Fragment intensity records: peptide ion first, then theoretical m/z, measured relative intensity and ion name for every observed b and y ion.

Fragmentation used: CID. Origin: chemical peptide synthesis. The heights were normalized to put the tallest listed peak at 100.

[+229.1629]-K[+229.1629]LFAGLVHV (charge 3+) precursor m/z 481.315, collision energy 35
255.145 , 7 "y2"
350.760 , 1 "b2 2+"
424.294 , 5 "b3 2+"
428.258 , 15 "y8 2+"
459.812 , 10 "b4 2+"
467.298 , 6 "y4"
488.323 , 4 "b5 2+"
544.865 , 31 "b6 2+"
594.399 , 100 "b7 2+"
595.356 , 12 "y6"
662.929 , 5 "b8 2+"

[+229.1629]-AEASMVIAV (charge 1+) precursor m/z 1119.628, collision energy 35
430.250 , 4 "b2"
501.287 , 4 "b3"
588.319 , 10 "b4"
719.360 , 31 "b5"
818.428 , 82 "b6"
931.512 , 100 "b7"
1002.549 , 75 "b8"

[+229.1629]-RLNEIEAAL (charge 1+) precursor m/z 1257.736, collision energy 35
386.271 , 3 "b1"
499.355 , 3 "b2"
516.303 , 4 "y5"
613.398 , 11 "b3"
645.345 , 2 "y6"
742.441 , 37 "b4"
855.525 , 11 "b5"
984.568 , 100 "b6"
1055.605 , 15 "b7"
1126.642 , 37 "b8"

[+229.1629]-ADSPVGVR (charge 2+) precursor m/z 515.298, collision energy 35
175.119 , 11 "y1"
274.187 , 2 "y2"
301.207 , 8 "b1"
331.209 , 3 "y3"
365.198 , 1 "y7 2+"
416.234 , 100 "b2"
430.277 , 2 "y4"
503.266 , 13 "b3"
527.330 , 11 "y5"
600.319 , 2 "b4"
614.362 , 99 "y6"
699.387 , 21 "b5"
729.389 , 5 "y7"
756.409 , 25 "b6"
855.477 , 20 "b7"

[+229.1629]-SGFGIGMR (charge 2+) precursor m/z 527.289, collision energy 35
175.119 , 39 "y1"
306.159 , 3 "y2"
317.202 , 19 "b1"
363.181 , 11 "y3"
369.192 , 1 "y7 2+"
374.224 , 22 "b2"
476.265 , 8 "y4"
521.292 , 40 "b3"
533.286 , 12 "y5"
578.314 , 56 "b4"
680.355 , 10 "y6"
691.398 , 100 "b5"
737.376 , 39 "y7"
748.419 , 99 "b6"
879.460 , 88 "b7"

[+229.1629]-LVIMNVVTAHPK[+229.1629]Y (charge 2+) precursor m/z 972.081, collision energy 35
343.254 , 10 "b1"
442.323 , 17 "b2"
473.271 , 2 "y6 2+"
522.806 , 1 "y7 2+"
539.339 , 9 "y2"
555.407 , 20 "b3"
572.340 , 1 "y8 2+"
629.361 , 1 "y9 2+"
636.392 , 100 "y3"
654.389 , 2 "b10 2+"
686.447 , 15 "b4"
694.882 , 1 "y10 2+"
702.915 , 5 "b11 2+"
751.424 , 2 "y11 2+"
773.451 , 29 "y4"
800.490 , 29 "b5"
844.488 , 14 "y5"
881.544 , 33 "b12 2+"
899.559 , 36 "b6"
945.536 , 22 "y6"
998.627 , 30 "b7"
1044.604 , 24 "y7"
1099.675 , 16 "b8"
1143.672 , 8 "y8"
1170.712 , 15 "b9"
1257.715 , 14 "y9"
1307.771 , 33 "b10"
1388.756 , 16 "y10"
1404.823 , 1 "b11"
1501.840 , 11 "y11"
1600.908 , 7 "y12"

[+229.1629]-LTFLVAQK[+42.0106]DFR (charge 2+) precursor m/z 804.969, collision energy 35
322.187 , 56 "y2"
343.254 , 20 "b1"
437.214 , 3 "y3"
444.302 , 18 "b2"
591.370 , 16 "b3"
607.320 , 5 "y4"
704.454 , 85 "b4"
717.913 , 12 "b10 2+"
735.378 , 6 "y5"
874.560 , 24 "b6"
905.484 , 38 "y7"
1002.619 , 19 "b7"
1018.568 , 19 "y8"
1165.636 , 33 "y9"
1172.724 , 9 "b8"
1266.684 , 62 "y10"
1287.751 , 100 "b9"
1434.819 , 3 "b10"